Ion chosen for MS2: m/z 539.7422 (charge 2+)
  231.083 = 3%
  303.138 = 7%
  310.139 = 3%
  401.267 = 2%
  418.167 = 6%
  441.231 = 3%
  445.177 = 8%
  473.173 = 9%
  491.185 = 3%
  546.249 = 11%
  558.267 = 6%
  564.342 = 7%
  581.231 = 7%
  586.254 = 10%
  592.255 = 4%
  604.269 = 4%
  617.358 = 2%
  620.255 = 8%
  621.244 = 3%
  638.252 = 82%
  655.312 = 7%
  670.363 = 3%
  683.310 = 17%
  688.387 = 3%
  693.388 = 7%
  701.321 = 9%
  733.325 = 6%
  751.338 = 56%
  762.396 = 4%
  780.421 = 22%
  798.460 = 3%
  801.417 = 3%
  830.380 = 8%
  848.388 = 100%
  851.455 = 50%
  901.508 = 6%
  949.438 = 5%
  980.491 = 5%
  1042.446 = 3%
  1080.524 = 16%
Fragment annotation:
m/z 303.138: y2 +HF
m/z 418.167: y3 +D
m/z 581.231: y4 +Y
m/z 638.252: y5 +G
m/z 751.338: y6 +L
m/z 848.388: y7 +P
m/z 949.438: y8 +T
m/z 441.231: b4
m/z 733.325: y6-H2O
m/z 830.380: y7-H2O
m/z 310.139: b3-H2O
m/z 473.173: internal GYDH
m/z 546.249: internal PLGYD
m/z 683.310: internal PLGYDH
Rank 1: ETPLGYDHF 99%
Mods: none
Chemical formula: C50H67N11O16
Error: -6.4 ppm
Intensity explained: 62%
Backbone bonds with an ion: 7 of 8
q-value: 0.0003
Taxon: Homo sapiens
Precursor neutral mass: 1077.470 Da
Order taken from the database: H8-F9

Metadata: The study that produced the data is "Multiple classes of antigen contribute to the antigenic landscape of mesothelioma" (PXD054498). Taxonomy: Homo sapiens. Conditions of this sample: material: pleural effusion cells; clinical group: epithelioid malignant pleural mesothelioma; extract: HLA class I peptides (W6/32 immunoprecipitation). There was no protease digestion in this experiment. The measurements were made on Bruker Daltonics timsTOF series.